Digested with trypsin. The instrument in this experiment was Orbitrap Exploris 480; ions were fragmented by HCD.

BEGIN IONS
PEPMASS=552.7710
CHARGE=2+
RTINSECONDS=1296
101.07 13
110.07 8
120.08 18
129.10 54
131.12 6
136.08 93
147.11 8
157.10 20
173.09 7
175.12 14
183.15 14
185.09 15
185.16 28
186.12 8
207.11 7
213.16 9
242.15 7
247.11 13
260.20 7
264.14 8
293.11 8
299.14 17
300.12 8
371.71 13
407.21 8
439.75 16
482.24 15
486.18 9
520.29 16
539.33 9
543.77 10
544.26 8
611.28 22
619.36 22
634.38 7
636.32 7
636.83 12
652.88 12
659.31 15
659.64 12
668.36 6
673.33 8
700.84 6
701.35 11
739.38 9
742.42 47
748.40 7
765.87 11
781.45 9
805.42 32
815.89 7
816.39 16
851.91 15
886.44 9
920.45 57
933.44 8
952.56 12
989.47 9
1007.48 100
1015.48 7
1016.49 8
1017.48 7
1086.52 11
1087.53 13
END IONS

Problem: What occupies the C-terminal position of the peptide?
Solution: The residue is arginine (R).

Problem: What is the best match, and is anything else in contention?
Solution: PSDGEVLTMR
Confidence in the match: very high

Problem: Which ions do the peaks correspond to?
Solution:
a2	157.10
y1	175.12
b2	185.09
b3	300.12
y3	407.21
b5	486.18
y4	520.29
p-18^2+	543.77
p-17^2+	544.26
y5	619.36
y6	748.40
y7	805.42
y8	920.45
y9-18	989.47
y9	1007.48

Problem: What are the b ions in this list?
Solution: b2, b3 and b5.